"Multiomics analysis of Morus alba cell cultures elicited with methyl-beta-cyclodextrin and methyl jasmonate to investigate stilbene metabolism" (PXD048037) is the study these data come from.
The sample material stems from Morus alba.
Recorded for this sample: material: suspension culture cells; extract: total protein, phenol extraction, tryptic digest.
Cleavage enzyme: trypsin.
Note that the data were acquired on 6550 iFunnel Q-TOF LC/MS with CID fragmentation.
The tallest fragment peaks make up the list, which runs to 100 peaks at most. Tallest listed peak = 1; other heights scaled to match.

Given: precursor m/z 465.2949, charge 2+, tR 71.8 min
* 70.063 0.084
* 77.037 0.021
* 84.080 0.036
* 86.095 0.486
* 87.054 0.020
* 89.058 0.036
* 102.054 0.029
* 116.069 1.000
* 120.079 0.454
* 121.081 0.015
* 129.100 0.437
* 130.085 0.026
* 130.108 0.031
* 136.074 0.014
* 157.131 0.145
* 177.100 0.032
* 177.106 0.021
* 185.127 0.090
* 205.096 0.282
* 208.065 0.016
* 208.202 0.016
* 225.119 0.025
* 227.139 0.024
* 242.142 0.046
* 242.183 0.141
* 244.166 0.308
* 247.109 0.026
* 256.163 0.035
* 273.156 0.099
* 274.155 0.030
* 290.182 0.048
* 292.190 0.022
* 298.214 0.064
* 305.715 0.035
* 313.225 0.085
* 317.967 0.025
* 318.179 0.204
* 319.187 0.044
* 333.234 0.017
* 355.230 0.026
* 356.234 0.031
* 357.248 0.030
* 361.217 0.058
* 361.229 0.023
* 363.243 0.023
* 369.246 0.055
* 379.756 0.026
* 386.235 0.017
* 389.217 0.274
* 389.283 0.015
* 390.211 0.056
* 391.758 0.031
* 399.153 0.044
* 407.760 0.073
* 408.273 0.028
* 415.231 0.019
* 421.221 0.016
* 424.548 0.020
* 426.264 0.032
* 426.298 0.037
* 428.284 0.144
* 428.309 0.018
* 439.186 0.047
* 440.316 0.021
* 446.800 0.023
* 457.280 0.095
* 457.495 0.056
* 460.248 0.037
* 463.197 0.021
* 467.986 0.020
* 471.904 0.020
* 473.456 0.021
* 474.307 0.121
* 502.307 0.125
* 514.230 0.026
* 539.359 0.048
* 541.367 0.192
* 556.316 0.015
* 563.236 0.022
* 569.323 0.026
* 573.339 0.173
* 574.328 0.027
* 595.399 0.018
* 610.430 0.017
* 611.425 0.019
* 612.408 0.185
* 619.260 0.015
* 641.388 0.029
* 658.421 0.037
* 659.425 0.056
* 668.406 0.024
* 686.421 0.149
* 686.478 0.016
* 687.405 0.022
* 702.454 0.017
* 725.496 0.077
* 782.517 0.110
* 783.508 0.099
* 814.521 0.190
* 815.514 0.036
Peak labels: {"y1": 116.07, "y2": 244.17, "y3": 357.25, "y4": 428.28, "y5": 541.37, "y6": 612.41, "y7": 725.50, "y7^2+": 363.24, "y8": 782.52, "y8^2+": 391.76, "b2": 205.10, "b3": 318.18, "b4": 389.22, "b5": 502.31, "b6": 573.34, "b7": 686.42, "b8": 814.52, "b8^2+": 407.76, "y2-NH3": 227.14, "b7-H2O": 668.41, "a2": 177.10, "a3": 290.18, "a5": 474.31, "int LA-CO": 157.13, "int LA": 185.13, "int AIA": 256.16, "int GLAI": 355.23, "int LAIA": 369.25, "P immonium": 70.06, "K-NH3 immonium": 84.08, "L/I immonium": 86.10, "F immonium": 120.08, "F immonium M+1": 121.08}
Best hit: FGLAIALKP 0.99
Theoretical neutral mass: 928.5746 Da
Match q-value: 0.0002
Protein: Mitochondrial outer membrane protein porin 2 (L484_009397, W9RIY9)
Residues: 268-276
Neutral mass: 928.575 Da
Order not shown by the fragments: none